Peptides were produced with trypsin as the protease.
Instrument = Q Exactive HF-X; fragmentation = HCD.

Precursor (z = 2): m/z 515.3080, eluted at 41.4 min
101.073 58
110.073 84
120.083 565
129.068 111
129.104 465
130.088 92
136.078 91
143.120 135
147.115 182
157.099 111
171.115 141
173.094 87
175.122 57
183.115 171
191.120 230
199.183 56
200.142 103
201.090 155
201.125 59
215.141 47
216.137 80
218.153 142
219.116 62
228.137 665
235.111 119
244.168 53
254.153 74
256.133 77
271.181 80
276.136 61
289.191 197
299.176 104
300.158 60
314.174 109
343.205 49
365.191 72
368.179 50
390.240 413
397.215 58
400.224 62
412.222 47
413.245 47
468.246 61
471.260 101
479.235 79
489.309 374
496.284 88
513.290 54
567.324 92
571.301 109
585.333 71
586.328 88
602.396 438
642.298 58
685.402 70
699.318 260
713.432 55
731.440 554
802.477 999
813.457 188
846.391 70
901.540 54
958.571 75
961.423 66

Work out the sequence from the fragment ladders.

Taking the precursor at m/z 515.3080 with its charge of 2+, we get a neutral mass of 1028.601 Da.

y series | from C-terminus | start H2O + H+ (19.018):
y1 147.115: +128.097 = K
y2 218.153: +71.038 = A
y3 289.191: +71.038 = A
y4 390.240: +101.049 = T
y5 489.309: +99.069 = V
y6 602.396: +113.087 = L/I
y7 731.440: +129.044 = E
y8 802.477: +71.037 = A
y9 901.540: +99.063 = V
y10 958.571: +57.031 = G
Gap from the last y ion to MH+: 71.04 = A

b ions in order from the N-terminus, measured from a proton (1.007):
b? 129.068: +128.061 = a gap that fits Q, or A + G (order open)
b? 228.137: +99.069 = V
b? 299.176: +71.039 = A

The matching sequence is AGVAEIVTAAK, which has a calculated mass of 1028.587 Da. Caveat: nothing in these steps tells L from I.

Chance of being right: 99%
Peak assignments: 147.115 = y1 +K | 218.153 = y2 +A | 289.191 = y3 +A | 390.240 = y4 +T | 489.309 = y5 +V | 602.396 = y6 +I | 731.440 = y7 +E | 802.477 = y8 +A | 901.540 = y9 +V | 958.571 = y10 +G | 129.068 = b2 +AG | 228.137 = b3 +V | 299.176 = b4 +A | 129.104 = y1-H2O | 130.088 = y1-NH3 | 201.125 = y2-NH3 | 271.181 = y3-H2O | 713.432 = y7-H2O | 101.073 = a2 | 200.142 = a3 | 143.120 = int(VA-CO) | 157.099 = int(GV) | 171.115 = int(VA) | 173.094 = int(TA) | 201.090 = int(AE) | 300.158 = int(VAE) | 314.174 = int(AEI) | 413.245 = int(VAEI)
Probable second peptide in the scan: SKSPALNFGYNSMK [z=3] - 216.137 = b2 | 365.191 = y3 | 400.224 = b4 | 471.260 = b5 | 479.235 = y4 | 642.298 = y5 | 699.318 = y6 | 846.391 = y7